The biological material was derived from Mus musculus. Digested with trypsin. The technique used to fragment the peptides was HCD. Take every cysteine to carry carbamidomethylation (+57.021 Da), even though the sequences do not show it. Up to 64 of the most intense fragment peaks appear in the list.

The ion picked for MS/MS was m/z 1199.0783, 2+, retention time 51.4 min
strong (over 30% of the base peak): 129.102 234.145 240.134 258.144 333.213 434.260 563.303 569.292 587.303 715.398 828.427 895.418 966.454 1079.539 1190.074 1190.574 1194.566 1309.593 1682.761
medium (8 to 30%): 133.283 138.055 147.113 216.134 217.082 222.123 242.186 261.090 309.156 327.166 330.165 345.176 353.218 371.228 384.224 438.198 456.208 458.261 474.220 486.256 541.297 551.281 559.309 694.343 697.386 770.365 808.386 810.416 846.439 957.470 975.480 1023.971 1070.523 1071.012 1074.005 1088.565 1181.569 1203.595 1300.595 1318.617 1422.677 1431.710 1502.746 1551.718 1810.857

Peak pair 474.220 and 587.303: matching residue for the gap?
gap=113.083; residue=leucine or isoleucine (L/I); residue mass=113.084

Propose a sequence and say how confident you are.
EKSELKMEIDDLASNMETVSK
Estimated probability: 99%

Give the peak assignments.
129.102 = y1-H2O, 1190.574 = precursor-NH3^2+, 234.145 = y2, 434.260 = y4, 240.134 = b2-H2O, 1190.074 = precursor-H2O^2+, 895.418 = y8, 1309.593 = y12, 569.292 = b5-H2O, 715.398 = b6, 333.213 = y3, 966.454 = y9, 1194.566 = y11, 563.303 = y5, 828.427 = b7-H2O, 258.144 = b2, 1079.539 = y10, 1682.761 = y15, 587.303 = b5, 975.480 = b8, 1422.677 = y13, 1088.565 = b9, 846.439 = b7, 1551.718 = y14, 456.208 = b4-H2O, 694.343 = y6, 474.220 = b4, 330.165 = SEL internal, 217.082 = SE internal, 808.386 = y7, 216.134 = y2-H2O, 371.228 = ELK internal, 1203.595 = b10, 559.309 = a5, 1318.617 = b11, 147.113 = y1, 353.218 = ELK-H2O internal, 242.186 = LK internal, 1810.857 = y16, 1502.746 = b13, 957.470 = b8-H2O, 327.166 = b3-H2O, 458.261 = KSEL internal, 1431.710 = b12, 697.386 = b6-H2O, 345.176 = b3, 1023.971 = b18-H2O^2+, 261.090 = ME internal, 1074.005 = b19-NH3^2+

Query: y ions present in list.
y1, y2, y3, y4, y5, y6, y7, y8, y9, y10, y11, y12, y13, y14, y15 and y16.

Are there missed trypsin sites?
2 found, after K2 and K6.

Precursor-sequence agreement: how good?
The theoretical value, m/z 1199.0798, yields a relative error of -1.3 ppm.

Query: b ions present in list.
b2, b3, b4, b5, b6, b7, b8, b9, b10, b11, b12 and b13.